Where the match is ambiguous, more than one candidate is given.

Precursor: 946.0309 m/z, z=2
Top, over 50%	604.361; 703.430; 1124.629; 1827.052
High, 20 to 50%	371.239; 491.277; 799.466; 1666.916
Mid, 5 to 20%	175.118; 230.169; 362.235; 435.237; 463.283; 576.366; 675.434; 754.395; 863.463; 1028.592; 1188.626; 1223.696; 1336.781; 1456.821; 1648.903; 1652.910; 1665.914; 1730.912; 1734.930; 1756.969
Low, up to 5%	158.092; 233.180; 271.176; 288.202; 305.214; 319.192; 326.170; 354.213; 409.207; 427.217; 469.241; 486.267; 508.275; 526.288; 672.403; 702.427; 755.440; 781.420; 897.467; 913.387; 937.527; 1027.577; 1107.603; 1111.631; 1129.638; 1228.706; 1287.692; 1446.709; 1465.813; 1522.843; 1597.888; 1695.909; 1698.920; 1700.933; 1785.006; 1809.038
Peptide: [TMTpro]-GELVPLDTVLDM[Oxidation]LR (confidence 0.99)
Mods: a TMTpro tag on the N-terminus and oxidation on M12; Elemental formula: C77[13C]7H144N18[15N]2O26S; Precursor error: +0.8 ppm; Explained intensity: 65%; Backbone bonds with an ion: 10 of 13; Protein: Adenylate kinase isoenzyme 1 (Ak1, Q9R0Y5); Protein positions: 64-77; Measured neutral mass: 1890.047 Da; Residues the ladder does not order: P5-D7, L10-D11
Assignments:
158.092 y(1)-NH3+
175.118 y(1)+
271.176 y(2)-NH3+
288.202 y(2)+
305.214 intact tag
326.170 internal PLD
362.235 b(1)+
371.239 y(3)-CH4SO+
427.217 internal PLDT
435.237 y(3)+
463.283 a(2)+
486.267 y(4)-CH4SO+
491.277 b(2)+
526.288 internal PLDTV
576.366 a(3)+
604.361 b(3)+
675.434 a(4)+
703.430 b(4)+
799.466 y(7)-CH4SO+
863.463 y(7)+
1027.577 y(9)-CH4SO+
1028.592 b(7)+
1111.631 b(8)-H2O+
1124.629 y(10)-CH4SO+
1129.638 b(8)+
1188.626 y(10)+
1223.696 y(11)-CH4SO+
1228.706 b(9)+
1287.692 y(11)+
1336.781 y(12)-CH4SO+
1456.821 b(11)+
1465.813 y(13)-CH4SO+
1698.920 b(13)-H2O+

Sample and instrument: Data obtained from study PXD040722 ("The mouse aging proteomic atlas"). Sample: Mus musculus. Experimental condition: strain: C57BL/6J; genotype: wild type; mixed in run: ages 6, 15, 24 and 30 months. Proteins were cut into peptides with trypsin. Data were collected on Orbitrap Fusion Lumos.